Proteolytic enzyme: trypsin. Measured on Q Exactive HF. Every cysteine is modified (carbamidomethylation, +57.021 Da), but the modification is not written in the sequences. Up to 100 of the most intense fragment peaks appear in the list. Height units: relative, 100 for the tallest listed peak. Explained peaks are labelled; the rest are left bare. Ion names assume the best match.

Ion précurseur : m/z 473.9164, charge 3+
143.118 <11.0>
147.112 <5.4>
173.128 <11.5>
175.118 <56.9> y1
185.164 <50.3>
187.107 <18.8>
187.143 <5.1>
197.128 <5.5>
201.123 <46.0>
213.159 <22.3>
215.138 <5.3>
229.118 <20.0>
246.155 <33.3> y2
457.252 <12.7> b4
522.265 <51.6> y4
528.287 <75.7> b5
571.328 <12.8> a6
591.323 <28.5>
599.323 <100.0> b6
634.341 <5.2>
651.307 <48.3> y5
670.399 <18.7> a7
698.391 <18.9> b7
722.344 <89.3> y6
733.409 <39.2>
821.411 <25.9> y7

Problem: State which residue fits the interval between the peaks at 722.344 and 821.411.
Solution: Gap 99.067: valine (V), residue mass 99.068.

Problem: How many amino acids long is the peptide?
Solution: Residues: 13.

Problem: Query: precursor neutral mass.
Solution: The calculation (m/z − 1.00728) × 3 returns 1418.727 Da.

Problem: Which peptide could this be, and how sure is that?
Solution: RATQAAVAEFEAR (prob. 99%)